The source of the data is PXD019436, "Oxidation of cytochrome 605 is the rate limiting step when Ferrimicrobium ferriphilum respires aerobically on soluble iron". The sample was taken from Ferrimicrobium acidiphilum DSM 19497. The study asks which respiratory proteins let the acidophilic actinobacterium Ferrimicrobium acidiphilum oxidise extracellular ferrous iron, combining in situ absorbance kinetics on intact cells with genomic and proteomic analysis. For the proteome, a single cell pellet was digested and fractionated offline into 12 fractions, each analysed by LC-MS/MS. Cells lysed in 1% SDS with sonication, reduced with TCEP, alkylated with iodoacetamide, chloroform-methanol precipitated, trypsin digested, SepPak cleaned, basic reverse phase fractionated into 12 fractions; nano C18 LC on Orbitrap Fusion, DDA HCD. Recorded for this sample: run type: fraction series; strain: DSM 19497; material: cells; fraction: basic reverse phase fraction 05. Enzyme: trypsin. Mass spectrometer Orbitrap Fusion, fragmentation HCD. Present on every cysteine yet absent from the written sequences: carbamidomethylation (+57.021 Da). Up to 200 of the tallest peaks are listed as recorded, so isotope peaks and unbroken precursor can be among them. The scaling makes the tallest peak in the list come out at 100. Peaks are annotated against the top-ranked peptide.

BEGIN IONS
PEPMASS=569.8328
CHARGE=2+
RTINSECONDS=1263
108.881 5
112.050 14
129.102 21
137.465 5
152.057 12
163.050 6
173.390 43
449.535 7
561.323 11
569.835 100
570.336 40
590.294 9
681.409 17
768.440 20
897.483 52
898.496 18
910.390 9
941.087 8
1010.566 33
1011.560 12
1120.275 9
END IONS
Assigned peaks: precursor-NH3^2 = 561.323 | precursor^2 = 569.835 | precursor^2 iso1 = 570.336 | y6 = 681.409 | y7 = 768.440 | y8 = 897.483 | y9 = 1010.566 | y9 iso1 = 1011.560
Hits:
  KLESPAQPLR	0.90
PTMs: none
Elemental formula: C50H87N15O15
Monoisotopic mass: 1137.6506 Da
Mass error: +0.4 ppm
Matched intensity: 63%
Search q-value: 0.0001
Protein: Uncharacterized protein (FEAC_03250, A0A0D8FXF9)
Protein positions: 32-41
Taxon: Ferrimicrobium acidiphilum
Order not shown by the fragments: P5-R10